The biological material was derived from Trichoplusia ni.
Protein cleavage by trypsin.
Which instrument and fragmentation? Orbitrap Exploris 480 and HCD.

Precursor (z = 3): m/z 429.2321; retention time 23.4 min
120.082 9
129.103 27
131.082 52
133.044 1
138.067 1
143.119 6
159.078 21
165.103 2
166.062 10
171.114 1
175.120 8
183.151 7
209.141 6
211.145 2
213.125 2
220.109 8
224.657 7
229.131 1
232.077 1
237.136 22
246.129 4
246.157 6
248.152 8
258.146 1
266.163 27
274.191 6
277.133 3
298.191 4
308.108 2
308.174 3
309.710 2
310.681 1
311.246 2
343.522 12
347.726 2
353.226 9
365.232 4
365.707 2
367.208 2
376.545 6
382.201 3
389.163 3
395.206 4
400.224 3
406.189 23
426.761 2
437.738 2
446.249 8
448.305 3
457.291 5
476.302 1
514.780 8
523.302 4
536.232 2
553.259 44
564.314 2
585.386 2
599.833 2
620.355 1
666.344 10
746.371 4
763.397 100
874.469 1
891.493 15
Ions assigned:
- 175.120: y1+ +R
- 246.157: y2+ +A
- 406.189: y3+ +C(+57.02)
- 553.259: y4+ +F
- 277.133: y4++
- 666.344: y5+ +I
- 763.397: y6+ +P
- 382.201: y6++
- 891.493: y7+ +K
- 446.249: y7++
- 514.780: y8++ +H
- 343.522: y8+++
- 564.314: y9++ +V
- 376.545: y9+++
- 599.833: y10++ +A
- 400.224: y10+++
- 159.078: b2+ +SA
- 258.146: b3+ +V
- 395.206: b4+ +H
- 523.302: b5+ +K
- 620.355: b6+ +P
- 310.681: b6++
- 229.131: y2-NH3+
- 389.163: y3-NH3+
- 536.232: y4-NH3+
- 746.371: y6-NH3+
- 874.469: y7-NH3+
- 437.738: y7-NH3++
- 131.082: a2+
- 367.208: a4+
- 143.119: int(AV-CO)
- 171.114: int(AV)
- 183.151: int(PI-CO)
- 209.141: int(VH-CO)
- 211.145: int(PI)
- 232.077: int(C(+57.02)A)
- 237.136: int(VH)
- 266.163: int(HK)
- 308.108: int(FC(+57.02))
- 308.174: int(AVH)
- 365.232: int(VHK)
- 476.302: int(HKPI)
- 120.082: immonium F
- 133.044: immonium C(cam)
Best hit: SAVHKPIFC(+57.02)AR (99%)
Elemental formula: C57H92N18O14S | Explained intensity: 80% | Bonds covered: 10 of 10 | Species: Trichoplusia ni